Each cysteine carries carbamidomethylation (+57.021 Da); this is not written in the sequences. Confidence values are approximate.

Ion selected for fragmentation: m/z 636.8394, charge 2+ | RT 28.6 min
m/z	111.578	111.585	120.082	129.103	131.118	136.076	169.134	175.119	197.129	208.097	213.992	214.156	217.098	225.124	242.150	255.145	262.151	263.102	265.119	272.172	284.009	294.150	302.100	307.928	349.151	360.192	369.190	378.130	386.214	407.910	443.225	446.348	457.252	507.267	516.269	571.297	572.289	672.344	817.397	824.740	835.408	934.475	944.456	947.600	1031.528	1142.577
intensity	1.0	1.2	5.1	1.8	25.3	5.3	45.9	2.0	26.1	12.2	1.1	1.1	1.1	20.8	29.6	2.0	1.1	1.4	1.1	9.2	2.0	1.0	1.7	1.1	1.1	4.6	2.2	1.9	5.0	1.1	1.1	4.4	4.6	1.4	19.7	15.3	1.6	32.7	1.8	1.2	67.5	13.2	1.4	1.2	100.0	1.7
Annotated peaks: immonium Y (136.076), internal PV-CO (169.134), y1 (175.119), internal PV (197.129), a2 (214.156), b2-NH3 (225.124), b2 (242.150), y2-NH3 (255.145), internal YT (265.119), y2 (272.172), internal PVY (360.192), y3-NH3 (369.190), y3 (386.214), y4 (457.252), y9-H2O(2+) (507.267), y9(2+) (516.269), y5 (571.297), y6 (672.344), y7-H2O (817.397), y7 (835.408), y8 (934.475), y9 (1031.528)
Best hit: LQPVYTNANPR, probability 0.99
Elemental formula: C56H89N17O17; Matched intensity: 85%; Bonds covered: 9 of 10; Protein match: Fc receptor-like protein 5 (FCRL5, Q96RD9); Species: Homo sapiens

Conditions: The origin of the sample is Homo sapiens. The peptide ions were fragmented by HCD.